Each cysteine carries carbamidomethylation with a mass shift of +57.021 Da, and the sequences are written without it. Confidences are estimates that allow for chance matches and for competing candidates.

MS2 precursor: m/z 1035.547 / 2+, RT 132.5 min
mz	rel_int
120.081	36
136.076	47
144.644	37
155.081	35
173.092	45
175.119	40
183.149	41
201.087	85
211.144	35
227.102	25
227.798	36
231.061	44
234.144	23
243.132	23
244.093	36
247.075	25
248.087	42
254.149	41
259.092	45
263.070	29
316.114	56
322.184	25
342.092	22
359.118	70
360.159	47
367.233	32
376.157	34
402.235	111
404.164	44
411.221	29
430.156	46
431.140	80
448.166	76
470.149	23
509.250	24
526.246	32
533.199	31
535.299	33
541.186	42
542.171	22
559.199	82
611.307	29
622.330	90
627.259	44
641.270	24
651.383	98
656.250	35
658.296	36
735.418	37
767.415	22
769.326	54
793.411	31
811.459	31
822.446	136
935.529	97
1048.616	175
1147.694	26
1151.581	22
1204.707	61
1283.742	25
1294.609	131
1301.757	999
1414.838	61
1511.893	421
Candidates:
- AEDDQPLPGVLLSLSGGVFR: 99%
Molecular formula: C92H148N24O30 | Intensity explained: 71% | Cleavages seen: 15 of 19 | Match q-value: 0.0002 | From protein: BOS complex subunit NOMO1 (Nomo1, Q6GQT9) | Residues: 876-895 | Species: Mus musculus
Ion assignments: imm(F) (120.081), int PG (155.081), a2 (173.092), y1 (175.119), int PL-28 (183.149), b2 (201.087), int PL (211.144), int DD (231.061), int DQ (244.093), int PGV (254.149), b3 (316.114), y2 (322.184), int DDQ (359.118), int LPGV (367.233), b4 (431.140), y5 (535.299), b5-18 (541.186), b5-17 (542.171), b5 (559.199), y6 (622.330), y13^2+ (651.383), b6 (656.250), y7 (735.418), y8 (822.446), y9 (935.529), y10 (1048.616), y12 (1204.707), y13-18 (1283.742), y13 (1301.757), y14 (1414.838), y15 (1511.893)

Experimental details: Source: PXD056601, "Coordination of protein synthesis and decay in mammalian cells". In terms of species, the sample is from Mus musculus. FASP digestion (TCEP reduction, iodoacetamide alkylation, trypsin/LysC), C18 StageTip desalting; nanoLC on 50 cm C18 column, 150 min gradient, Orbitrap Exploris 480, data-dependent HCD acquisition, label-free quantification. Digested with trypsin. Which instrument and fragmentation? Orbitrap Exploris 480 and HCD.